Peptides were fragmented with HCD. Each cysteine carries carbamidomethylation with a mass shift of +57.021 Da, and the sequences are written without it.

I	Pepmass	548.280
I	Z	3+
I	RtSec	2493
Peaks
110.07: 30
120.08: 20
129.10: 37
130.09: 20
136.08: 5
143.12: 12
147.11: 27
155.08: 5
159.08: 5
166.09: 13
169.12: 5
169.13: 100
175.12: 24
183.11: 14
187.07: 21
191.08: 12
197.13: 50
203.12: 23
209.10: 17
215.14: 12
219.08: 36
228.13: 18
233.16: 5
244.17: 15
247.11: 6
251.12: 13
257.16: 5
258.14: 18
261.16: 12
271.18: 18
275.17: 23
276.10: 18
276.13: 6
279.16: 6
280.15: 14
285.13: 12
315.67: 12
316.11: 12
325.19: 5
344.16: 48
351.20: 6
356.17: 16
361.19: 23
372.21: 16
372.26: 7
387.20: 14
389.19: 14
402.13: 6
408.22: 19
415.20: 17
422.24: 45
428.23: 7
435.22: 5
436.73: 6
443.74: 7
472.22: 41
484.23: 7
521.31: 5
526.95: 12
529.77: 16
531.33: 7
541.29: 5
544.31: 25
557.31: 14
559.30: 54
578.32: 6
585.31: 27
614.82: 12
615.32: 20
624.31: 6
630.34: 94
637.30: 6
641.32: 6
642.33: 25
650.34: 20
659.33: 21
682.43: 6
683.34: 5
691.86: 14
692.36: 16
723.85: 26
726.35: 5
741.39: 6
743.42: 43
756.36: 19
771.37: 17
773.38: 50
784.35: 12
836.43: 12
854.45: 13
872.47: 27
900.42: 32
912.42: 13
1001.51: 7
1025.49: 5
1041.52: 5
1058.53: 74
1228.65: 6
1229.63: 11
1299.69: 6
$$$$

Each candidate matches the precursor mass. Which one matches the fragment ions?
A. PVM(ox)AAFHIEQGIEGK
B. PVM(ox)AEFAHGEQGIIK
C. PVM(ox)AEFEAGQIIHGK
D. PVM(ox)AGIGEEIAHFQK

D, i.e. PVM(ox)AGIGEEIAHFQK. Match counts for b and y ions: 10 for A, 10 for B, 10 for C and 28 for D.

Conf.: firm, 99%
Matched peaks: 147.11 (y1), 275.17 (y2), 422.24 (y3), 559.30 (y4), 280.15 (y4^2), 630.34 (y5), 315.67 (y5^2), 743.42 (y6), 372.21 (y6^2), 872.47 (y7), 436.73 (y7^2), 1001.51 (y8), 1058.53 (y9), 529.77 (y9^2), 1228.65 (y11), 614.82 (y11^2), 1299.69 (y12), 650.34 (y12^2), 723.85 (y13^2), 773.38 (y14^2), 197.13 (b2), 344.16 (b3), 415.20 (b4), 472.22 (b5), 585.31 (b6), 642.33 (b7), 771.37 (b8), 900.42 (b9), 129.10 (y1-H2O), 130.09 (y1-NH3), 257.16 (y2-H2O), 258.14 (y2-NH3), 541.29 (y4-H2O), 854.45 (y7-H2O), 641.32 (y12-H2O^2), 691.86 (y13-CH4SO^2), 741.39 (y14-CH4SO^2), 351.20 (b4-CH4SO), 408.22 (b5-CH4SO), 521.31 (b6-CH4SO), 624.31 (b7-H2O), 169.13 (a2), 557.31 (a6), 526.95 (precursor-CH4SO^3), 159.08 (int GE-CO), 187.07 (int GE), 191.08 (int M(ox)A-CO), 209.10 (int AH), 219.08 (int M(ox)A), 228.13 (int GIG), 247.11 (int VM(ox)), 276.10 (int M(ox)AG), 276.13 (int FQ), 285.13 (int HF), 316.11 (int GEE), 356.17 (int AHF), 389.19 (int M(ox)AGI), 484.23 (int AHFQ), 110.07 (imm H), 120.08 (imm F), 692.36 (y13-CH4SO^2 isotope)